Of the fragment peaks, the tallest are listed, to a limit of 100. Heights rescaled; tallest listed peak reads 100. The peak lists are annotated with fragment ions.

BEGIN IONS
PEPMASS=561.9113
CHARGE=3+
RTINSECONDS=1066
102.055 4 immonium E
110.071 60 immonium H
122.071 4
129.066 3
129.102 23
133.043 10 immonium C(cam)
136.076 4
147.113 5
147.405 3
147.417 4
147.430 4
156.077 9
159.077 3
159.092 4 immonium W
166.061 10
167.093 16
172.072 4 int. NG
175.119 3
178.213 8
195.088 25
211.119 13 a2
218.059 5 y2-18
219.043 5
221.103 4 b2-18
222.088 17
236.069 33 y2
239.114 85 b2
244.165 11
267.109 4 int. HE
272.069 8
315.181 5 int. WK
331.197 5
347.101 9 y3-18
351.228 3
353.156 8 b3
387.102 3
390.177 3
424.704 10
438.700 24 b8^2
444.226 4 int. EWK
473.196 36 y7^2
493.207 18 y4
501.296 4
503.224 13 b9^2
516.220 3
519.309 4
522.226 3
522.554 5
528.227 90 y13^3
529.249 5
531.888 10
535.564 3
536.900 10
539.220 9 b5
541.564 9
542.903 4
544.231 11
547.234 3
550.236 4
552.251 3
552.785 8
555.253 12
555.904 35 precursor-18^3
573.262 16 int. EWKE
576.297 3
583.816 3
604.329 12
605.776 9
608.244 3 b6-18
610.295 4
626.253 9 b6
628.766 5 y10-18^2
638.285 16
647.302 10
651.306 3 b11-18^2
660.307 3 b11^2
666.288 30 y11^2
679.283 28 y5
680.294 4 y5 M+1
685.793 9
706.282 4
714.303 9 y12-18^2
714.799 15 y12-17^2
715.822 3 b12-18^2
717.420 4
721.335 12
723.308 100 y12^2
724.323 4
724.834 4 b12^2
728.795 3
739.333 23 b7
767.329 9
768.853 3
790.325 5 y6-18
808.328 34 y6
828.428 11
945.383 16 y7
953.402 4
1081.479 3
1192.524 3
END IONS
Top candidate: THNGESLHEWKEC(cam)G
Match probability: 99%
PTMs: carbamidomethylation on C13
Calculated monoisotopic mass: 1682.7107 Da
Precursor mass error: +0.8 ppm
Cleavages seen: 11 of 13
Precursor neutral mass: 1682.712 Da

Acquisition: Sample conditions: run type: standard; material: synthetic tryptic peptide pool. Tandem mass spectra were obtained on Orbitrap Fusion ETD by means of HCD fragmentation. The peptides are synthetic standards.